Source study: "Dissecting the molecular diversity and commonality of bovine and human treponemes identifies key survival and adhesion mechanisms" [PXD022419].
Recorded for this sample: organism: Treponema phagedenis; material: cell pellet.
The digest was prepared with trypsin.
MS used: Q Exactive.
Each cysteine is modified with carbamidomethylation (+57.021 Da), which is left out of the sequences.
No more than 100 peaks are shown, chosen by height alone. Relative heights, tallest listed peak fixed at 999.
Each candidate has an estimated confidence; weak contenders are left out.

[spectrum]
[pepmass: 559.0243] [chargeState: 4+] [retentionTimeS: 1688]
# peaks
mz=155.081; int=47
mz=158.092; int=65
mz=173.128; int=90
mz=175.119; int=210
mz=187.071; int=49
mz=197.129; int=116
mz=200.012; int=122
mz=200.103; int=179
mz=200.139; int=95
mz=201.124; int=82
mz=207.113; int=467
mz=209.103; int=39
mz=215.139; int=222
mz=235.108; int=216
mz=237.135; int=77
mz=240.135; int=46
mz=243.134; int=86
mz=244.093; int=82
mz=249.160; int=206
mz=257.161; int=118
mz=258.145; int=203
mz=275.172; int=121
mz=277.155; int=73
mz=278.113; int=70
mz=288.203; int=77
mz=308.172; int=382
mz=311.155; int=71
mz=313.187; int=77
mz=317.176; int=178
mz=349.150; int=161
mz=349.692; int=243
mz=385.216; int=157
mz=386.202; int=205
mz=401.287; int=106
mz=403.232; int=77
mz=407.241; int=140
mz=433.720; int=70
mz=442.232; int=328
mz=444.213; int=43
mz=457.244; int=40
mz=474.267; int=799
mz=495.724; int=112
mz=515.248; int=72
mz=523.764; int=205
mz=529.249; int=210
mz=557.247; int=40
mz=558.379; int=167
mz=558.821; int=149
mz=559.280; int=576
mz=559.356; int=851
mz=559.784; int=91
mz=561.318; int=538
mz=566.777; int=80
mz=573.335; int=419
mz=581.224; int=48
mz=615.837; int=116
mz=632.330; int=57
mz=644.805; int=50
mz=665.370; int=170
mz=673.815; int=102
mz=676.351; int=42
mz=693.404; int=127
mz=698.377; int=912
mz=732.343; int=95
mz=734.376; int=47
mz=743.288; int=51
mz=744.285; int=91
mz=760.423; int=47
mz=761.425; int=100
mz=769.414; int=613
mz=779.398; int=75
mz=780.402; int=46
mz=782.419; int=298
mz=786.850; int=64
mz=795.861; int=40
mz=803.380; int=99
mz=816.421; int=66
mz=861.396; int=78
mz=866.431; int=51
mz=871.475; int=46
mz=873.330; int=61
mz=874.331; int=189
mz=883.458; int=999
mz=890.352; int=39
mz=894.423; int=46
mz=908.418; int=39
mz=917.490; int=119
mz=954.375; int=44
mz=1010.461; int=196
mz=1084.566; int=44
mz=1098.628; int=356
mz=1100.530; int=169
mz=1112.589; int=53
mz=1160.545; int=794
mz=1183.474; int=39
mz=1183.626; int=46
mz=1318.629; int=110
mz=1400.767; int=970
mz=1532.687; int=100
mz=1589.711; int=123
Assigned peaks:
| m/z | ion |
|---|---|
| 244.093 | int ADG |
| 257.161 | y2-H2O+ |
| 258.145 | y2-NH3+ |
| 275.172 | y2+ |
| 308.172 | b3+ |
| 386.202 | y3-NH3+ |
| 403.232 | y3+ |
| 407.241 | b4+ |
| 457.244 | y4-NH3+ |
| 474.267 | y4+ |
| 573.335 | y5+ |
| 673.815 | b12++ |
| 786.850 | b15-NH3++ |
| 816.421 | y8+ |
| 1160.545 | b11+ |
| 1532.687 | b14+ |
| 1589.711 | b15+ |
Rank 1: VAHVTNASHNEWADGAVAQQK
How sure: confident
Modifications: none
Elemental formula: C95H145N31O32
Bond coverage: 11 of 20
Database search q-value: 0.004
From protein: Periplasmic binding protein domain-containing protein (TPHV1_210032, A0A0B7GT29)
Measured neutral mass: 2232.068 Da
Termini: one end was not made by the enzyme